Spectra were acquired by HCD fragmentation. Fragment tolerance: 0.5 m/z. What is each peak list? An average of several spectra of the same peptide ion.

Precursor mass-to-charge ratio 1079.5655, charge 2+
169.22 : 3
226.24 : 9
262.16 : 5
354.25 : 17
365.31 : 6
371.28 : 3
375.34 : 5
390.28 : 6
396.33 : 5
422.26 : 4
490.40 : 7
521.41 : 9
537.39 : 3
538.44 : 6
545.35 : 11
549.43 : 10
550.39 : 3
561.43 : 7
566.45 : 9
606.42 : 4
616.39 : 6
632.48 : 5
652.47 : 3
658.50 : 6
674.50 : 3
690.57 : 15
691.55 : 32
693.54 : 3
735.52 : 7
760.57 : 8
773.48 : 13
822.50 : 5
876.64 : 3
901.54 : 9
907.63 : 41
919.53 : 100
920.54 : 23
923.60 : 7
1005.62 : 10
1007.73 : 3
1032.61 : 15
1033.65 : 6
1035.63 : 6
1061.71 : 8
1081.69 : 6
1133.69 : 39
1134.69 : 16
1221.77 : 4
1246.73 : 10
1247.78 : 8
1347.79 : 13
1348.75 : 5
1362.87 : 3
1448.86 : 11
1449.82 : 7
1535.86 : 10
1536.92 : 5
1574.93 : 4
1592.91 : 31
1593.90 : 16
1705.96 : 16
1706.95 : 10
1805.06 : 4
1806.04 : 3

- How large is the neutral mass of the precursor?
  By the relation M = (m/z − 1.00728) × 2, M is 2157.116 Da.

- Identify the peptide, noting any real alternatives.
  GPAQVLGSTTITLPSSSADLDK (confidence 99%)

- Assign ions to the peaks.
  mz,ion
226.24,b3
262.16,y2
354.25,b4
375.34,y3
490.40,y4
538.44,a6
549.43,b6-NH3
550.39,b6-NH3 13C
561.43,y5
566.45,b6
606.42,b7-NH3
674.50,y13^2
693.54,b8-NH3
735.52,y7
822.50,y8
901.54,y9-H2O
919.53,y9
920.54,y9 13C
1007.73,b11-H2O
1032.61,y10
1033.65,y10 13C
1133.69,y11
1134.69,y11 13C
1221.77,b13-H2O
1246.73,y12
1247.78,y12 13C
1347.79,y13
1348.75,y13 13C
1448.86,y14
1449.82,y14 13C
1535.86,y15
1536.92,y15 13C
1574.93,y16-H2O
1592.91,y16
1593.90,y16 13C
1705.96,y17
1706.95,y17 13C
1805.06,y18
1806.04,y18 13C

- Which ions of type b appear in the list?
  b3, b4 and b6.

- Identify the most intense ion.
  The ion at m/z 919.53 is y9, corresponding to the last 9 residues (PSSSADLDK), charge 1+.